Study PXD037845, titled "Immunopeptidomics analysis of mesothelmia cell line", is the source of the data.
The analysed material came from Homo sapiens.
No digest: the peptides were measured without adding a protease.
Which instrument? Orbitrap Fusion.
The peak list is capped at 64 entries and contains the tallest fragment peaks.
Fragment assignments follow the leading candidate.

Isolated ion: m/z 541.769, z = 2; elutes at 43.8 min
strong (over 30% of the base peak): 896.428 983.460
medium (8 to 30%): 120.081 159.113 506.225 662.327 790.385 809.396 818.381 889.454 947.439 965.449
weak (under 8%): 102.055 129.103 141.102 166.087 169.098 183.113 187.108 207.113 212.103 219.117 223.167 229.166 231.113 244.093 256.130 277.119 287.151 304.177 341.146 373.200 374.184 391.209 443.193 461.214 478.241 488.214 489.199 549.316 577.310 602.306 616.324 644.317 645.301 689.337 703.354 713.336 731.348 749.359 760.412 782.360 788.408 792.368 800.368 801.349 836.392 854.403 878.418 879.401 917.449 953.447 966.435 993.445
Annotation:
m/z 166.087: y1 +F
m/z 506.225: y4 +PNE
m/z 662.327: y5 +R
m/z 809.396: y6 +F
m/z 896.428: y7 +S
m/z 983.460: y8 +S
m/z 187.108: b2 +VS
m/z 577.310: b5 +SFR
m/z 788.408: b7 +PN
m/z 917.449: b8 +E
m/z 277.119: y2-H2O
m/z 488.214: y4-H2O
m/z 489.199: y4-NH3
m/z 644.317: y5-H2O
m/z 645.301: y5-NH3
m/z 792.368: y6-NH3
m/z 878.418: y7-H2O
m/z 879.401: y7-NH3
m/z 965.449: y8-H2O
m/z 966.435: y8-NH3
m/z 169.098: b2-H2O
m/z 256.130: b3-H2O
m/z 159.113: a2
m/z 549.316: a5
m/z 760.412: a7
m/z 889.454: a8
m/z 212.103: int PN
m/z 244.093: int NE
m/z 304.177: int FR
m/z 341.146: int PNE
m/z 373.200: int SFR-H2O
m/z 391.209: int SFR
m/z 478.241: int SSFR
m/z 102.055: E immonium
m/z 120.081: F immonium
Sequences that fit: {"VSSFRPNEF": 0.99}
Elemental formula: C49H71N13O15
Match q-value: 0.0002
Protein match: Breast cancer anti-estrogen resistance protein 3 (BCAR3, O75815)
Location: 512-520
Species: Homo sapiens
Observed mass: 1081.523 Da